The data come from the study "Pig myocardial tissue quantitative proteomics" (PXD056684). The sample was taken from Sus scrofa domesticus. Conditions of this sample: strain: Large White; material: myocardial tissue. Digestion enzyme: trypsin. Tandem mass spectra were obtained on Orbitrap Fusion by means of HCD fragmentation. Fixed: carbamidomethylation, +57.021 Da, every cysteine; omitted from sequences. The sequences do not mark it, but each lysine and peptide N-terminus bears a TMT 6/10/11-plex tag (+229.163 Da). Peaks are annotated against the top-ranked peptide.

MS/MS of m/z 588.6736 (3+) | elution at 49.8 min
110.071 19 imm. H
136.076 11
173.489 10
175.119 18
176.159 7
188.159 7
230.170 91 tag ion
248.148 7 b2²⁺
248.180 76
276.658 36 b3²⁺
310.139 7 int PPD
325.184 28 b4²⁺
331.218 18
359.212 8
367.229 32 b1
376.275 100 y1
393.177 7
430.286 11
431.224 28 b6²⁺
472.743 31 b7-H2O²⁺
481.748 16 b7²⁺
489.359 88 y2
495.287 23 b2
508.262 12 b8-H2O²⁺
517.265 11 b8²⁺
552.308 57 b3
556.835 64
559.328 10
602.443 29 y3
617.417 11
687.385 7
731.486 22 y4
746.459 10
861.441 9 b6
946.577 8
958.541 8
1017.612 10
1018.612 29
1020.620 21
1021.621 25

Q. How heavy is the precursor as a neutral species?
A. It is 1762.999 Da, since (m/z − 1.00728) × 3 gives that value.

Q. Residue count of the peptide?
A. Number of residues: 12.

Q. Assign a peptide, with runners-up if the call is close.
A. HQGPPDTAEIIK
How sure: firm

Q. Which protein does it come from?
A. Alpha-ketoglutarate dehydrogenase subunit 4 (KGD4, A0A8D1HL38), residues 113 to 124; number of other genes with the same peptide: 3.